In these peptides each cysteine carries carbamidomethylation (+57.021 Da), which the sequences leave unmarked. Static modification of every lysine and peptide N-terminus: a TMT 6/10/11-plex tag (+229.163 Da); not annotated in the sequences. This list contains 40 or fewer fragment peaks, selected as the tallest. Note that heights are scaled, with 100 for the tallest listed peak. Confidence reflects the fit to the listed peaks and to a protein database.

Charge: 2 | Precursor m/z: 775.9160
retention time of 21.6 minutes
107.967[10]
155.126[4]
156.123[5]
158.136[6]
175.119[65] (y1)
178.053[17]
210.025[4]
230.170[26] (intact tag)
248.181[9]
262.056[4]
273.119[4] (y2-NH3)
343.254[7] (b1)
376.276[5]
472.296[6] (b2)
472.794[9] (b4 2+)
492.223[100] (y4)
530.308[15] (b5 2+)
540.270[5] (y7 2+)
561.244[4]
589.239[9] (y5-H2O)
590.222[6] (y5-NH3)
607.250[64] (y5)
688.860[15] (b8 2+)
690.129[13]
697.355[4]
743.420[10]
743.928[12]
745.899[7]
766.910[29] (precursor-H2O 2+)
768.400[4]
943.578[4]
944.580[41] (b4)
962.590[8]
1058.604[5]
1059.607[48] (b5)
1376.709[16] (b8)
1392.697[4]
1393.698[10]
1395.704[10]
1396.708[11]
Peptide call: LEKDN(deam)AMDR
Posterior probability: 0.98
Could also be: nothing close
Mods: deamidation on N5; Chemical formula: C59[13C]8H113N15[15N]2O22S; Theoretical neutral mass: 1549.8176 Da; Precursor mass error: -0.1 ppm; Observed mass: 1549.817 Da; Residues whose order the peaks leave open: K3-D4, A6-D8

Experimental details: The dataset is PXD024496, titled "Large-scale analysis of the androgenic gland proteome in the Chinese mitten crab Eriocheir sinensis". The sample was sourced from Eriocheir sinensis. Proteome profiling of the androgenic gland of the Chinese mitten crab, part of a genome project that combined multiple omics to study sexual development. Androgenic gland samples from three crabs were analysed with no experimental groups. Sample details: material: androgenic gland. Proteolytic enzyme: trypsin. Acquisition: HCD on Q Exactive HF.